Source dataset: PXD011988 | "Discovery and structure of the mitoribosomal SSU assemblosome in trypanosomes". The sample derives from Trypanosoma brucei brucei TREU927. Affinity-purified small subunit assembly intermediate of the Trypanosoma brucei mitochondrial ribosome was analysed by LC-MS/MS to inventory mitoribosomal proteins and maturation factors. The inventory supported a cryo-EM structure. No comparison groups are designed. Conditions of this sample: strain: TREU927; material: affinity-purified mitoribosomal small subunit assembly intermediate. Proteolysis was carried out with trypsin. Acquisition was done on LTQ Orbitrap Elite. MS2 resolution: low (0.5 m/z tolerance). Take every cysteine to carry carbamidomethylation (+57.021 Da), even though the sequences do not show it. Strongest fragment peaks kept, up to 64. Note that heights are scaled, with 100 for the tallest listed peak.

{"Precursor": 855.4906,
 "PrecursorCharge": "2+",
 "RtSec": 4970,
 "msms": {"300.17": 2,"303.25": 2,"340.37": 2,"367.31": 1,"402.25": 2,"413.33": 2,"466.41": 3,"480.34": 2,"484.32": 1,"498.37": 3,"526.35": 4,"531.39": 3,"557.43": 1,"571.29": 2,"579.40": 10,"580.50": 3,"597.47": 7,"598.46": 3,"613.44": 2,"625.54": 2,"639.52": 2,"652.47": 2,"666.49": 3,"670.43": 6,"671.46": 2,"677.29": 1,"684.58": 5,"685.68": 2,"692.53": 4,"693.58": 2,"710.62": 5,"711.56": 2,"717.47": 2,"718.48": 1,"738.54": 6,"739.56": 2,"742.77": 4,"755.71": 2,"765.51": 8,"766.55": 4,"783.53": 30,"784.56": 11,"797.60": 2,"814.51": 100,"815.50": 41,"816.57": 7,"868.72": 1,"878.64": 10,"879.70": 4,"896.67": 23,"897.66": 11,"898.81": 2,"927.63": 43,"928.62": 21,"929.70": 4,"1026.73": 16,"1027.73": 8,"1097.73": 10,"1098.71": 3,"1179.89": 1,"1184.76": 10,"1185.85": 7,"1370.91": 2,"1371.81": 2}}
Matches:
- LLLWSAVLPWEVQR - 99%
Mods: none; Precursor error: +0.1 ppm; Bonds covered: 10 of 13; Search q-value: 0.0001; Protein match: Uncharacterized protein (Tb05.1P6.140, Q57ZS6); Protein's organism: Trypanosoma brucei; Measured neutral mass: 1708.967 Da; Residues whose order the peaks leave open: Q13-R14
Peak assignments:
* 303.25 = y2+
* 340.37 = b3+
* 402.25 = y3+
* 498.37 = a4+
* 526.35 = b4+
* 531.39 = y4+
* 613.44 = b5+
* 666.49 = b6-H2O+
* 684.58 = b6+
* 685.68 = b6+ isotope
* 717.47 = y5+
* 765.51 = b7-H2O+
* 766.55 = b7-H2O+ isotope
* 783.53 = b7+
* 784.56 = b7+ isotope
* 814.51 = y6+
* 815.50 = y6+ isotope
* 878.64 = b8-H2O+
* 879.70 = b8-H2O+ isotope
* 896.67 = b8+
* 897.66 = b8+ isotope
* 927.63 = y7+
* 928.62 = y7+ isotope
* 1026.73 = y8+
* 1027.73 = y8+ isotope
* 1097.73 = y9+
* 1098.71 = y9+ isotope
* 1184.76 = y10+
* 1185.85 = y10+ isotope
* 1370.91 = y11+
* 1371.81 = y11+ isotope